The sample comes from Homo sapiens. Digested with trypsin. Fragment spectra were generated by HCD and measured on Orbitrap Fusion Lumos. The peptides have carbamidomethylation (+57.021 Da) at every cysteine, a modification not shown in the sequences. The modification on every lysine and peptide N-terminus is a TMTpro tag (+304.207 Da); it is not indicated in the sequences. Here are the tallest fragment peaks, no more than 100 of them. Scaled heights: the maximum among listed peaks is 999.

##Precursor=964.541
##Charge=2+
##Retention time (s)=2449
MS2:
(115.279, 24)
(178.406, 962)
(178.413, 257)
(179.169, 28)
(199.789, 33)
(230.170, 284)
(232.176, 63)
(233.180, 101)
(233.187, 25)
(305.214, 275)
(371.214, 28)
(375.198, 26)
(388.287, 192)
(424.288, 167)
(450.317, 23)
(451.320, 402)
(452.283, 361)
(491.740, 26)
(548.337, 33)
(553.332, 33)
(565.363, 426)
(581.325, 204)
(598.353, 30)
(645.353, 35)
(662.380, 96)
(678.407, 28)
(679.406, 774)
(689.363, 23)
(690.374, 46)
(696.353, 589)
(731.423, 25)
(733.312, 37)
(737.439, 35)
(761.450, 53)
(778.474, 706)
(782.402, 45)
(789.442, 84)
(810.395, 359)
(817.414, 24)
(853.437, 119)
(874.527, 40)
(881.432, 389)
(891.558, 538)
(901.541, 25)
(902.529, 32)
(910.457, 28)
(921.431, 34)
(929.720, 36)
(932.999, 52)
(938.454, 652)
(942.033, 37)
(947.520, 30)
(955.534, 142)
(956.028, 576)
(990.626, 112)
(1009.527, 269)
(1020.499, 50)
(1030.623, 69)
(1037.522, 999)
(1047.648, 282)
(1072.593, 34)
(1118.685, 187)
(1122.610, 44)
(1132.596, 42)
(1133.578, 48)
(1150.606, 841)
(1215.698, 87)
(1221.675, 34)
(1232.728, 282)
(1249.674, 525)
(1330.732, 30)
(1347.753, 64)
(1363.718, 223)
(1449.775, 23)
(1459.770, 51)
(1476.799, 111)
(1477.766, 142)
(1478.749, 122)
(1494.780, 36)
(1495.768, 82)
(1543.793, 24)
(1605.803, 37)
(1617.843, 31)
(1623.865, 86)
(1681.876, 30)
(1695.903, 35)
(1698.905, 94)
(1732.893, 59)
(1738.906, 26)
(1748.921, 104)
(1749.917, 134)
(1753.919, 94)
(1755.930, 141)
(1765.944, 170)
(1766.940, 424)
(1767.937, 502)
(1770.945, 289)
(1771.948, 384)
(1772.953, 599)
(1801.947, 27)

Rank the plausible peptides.
FEDNAGVIVNNK (confident)

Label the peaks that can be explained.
[(1037.522, "b(7)"), (1150.606, "b(8)"), (679.406, "y(3)"), (778.474, "y(4)"), (938.454, "b(6)"), (696.353, "b(3)"), (956.028, "parent-NH3++"), (891.558, "y(5)"), (1249.674, "b(9)"), (565.363, "y(2)"), (451.320, "y(1)"), (881.432, "b(5)"), (452.283, "b(1)"), (810.395, "b(4)"), (1232.728, "y(9)"), (1047.648, "y(7)"), (305.214, "tag ion"), (1009.527, "a(7)"), (1363.718, "b(10)"), (581.325, "b(2)"), (1118.685, "y(8)"), (424.288, "a(1)"), (955.534, "parent-H2O++"), (1477.766, "b(11)"), (853.437, "a(5)"), (990.626, "y(6)"), (1476.799, "y(11)"), (662.380, "y(3)-NH3"), (1215.698, "y(9)-NH3"), (1030.623, "y(7)-NH3"), (1347.753, "y(10)"), (761.450, "y(4)-NH3"), (1020.499, "b(7)-NH3"), (1133.578, "b(8)-NH3"), (782.402, "a(4)"), (1122.610, "a(8)"), (1132.596, "b(8)-H2O"), (874.527, "y(5)-NH3"), (1221.675, "a(9)"), (921.431, "b(6)-NH3"), (553.332, "a(2)"), (548.337, "y(2)-NH3"), (1330.732, "y(10)-NH3"), (910.457, "a(6)"), (1449.775, "a(11)")]

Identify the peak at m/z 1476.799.
The ion y(11) gives the peak at m/z 1476.799; it corresponds to the last 11 residues (EDNAGVIVNNK), charge 1+.